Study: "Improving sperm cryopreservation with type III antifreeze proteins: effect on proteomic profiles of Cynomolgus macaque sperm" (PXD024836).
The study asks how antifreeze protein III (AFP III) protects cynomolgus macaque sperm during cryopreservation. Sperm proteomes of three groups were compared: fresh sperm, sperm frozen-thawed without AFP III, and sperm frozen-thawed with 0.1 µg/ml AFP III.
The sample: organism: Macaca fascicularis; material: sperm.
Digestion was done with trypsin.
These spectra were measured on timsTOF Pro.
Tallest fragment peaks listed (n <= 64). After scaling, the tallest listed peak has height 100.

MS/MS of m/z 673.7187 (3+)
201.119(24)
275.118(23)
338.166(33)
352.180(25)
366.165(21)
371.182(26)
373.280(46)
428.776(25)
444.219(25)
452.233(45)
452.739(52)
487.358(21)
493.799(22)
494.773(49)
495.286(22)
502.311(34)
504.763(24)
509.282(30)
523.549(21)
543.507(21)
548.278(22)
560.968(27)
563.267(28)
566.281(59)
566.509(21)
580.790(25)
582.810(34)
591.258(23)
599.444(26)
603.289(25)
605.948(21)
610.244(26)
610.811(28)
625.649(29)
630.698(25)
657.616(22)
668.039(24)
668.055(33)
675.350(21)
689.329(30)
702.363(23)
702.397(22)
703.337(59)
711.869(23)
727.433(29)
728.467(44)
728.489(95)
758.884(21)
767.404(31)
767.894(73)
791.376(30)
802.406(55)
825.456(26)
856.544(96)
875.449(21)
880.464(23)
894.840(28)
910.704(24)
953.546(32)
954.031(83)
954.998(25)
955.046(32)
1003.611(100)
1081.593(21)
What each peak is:
373.28 y3
599.44 y5
728.49 y6
856.54 y7
428.78 y7²⁺
1003.61 y8
502.31 y8²⁺
727.43 y12²⁺
953.55 y16²⁺
201.12 b2
566.28 b5
703.34 b6
352.18 b6²⁺
802.41 b7
452.23 b8²⁺
767.40 b13²⁺
493.80 y8-NH3²⁺
548.28 b5-H2O
702.36 b12-NH3²⁺
758.88 b13-NH3²⁺
675.35 a6
668.06 parent-NH3³⁺
452.74 b8²⁺ M+1
Peptide matches:
1. LSDLHHVTLFQEILLLK (0.99)
Mods: none | Chemical formula: C95H155N23O25 | Calculated mass: 2018.1564 Da | Mass error: -11.0 ppm | Intensity explained: 45% | Precursor neutral mass: 2018.134 Da | Stretches of unproven order: D3-H5, L15-K17